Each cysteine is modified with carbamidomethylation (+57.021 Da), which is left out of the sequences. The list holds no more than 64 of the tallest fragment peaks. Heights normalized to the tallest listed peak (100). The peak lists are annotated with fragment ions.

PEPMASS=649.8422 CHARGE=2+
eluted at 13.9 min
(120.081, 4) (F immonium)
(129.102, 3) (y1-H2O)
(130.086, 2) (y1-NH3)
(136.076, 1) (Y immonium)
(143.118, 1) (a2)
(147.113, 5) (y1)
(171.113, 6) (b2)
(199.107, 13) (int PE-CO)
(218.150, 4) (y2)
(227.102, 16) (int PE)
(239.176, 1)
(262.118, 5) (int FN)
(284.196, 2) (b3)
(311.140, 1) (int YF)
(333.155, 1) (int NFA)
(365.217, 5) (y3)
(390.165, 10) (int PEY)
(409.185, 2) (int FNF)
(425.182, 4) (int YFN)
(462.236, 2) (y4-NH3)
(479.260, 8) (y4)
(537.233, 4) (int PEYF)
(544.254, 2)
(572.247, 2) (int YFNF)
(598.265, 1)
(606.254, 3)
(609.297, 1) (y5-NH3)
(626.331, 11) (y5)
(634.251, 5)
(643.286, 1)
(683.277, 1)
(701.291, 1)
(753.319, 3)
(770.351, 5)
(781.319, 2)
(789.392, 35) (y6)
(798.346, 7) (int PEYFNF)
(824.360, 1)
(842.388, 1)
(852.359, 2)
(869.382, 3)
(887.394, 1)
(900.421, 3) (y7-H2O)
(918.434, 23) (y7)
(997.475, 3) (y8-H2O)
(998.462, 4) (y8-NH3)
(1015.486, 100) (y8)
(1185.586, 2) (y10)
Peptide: LGIPEYFNFAK
Confidence: 99%
Theoretical neutral mass: 1297.6707 Da
Bond coverage: 10 of 10
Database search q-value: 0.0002
Neutral mass: 1297.670 Da

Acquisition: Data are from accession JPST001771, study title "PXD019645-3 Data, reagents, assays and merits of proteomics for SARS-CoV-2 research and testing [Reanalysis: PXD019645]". Sample conditions: material: cells. Proteolysis: trypsin. Acquired on Orbitrap Fusion Lumos.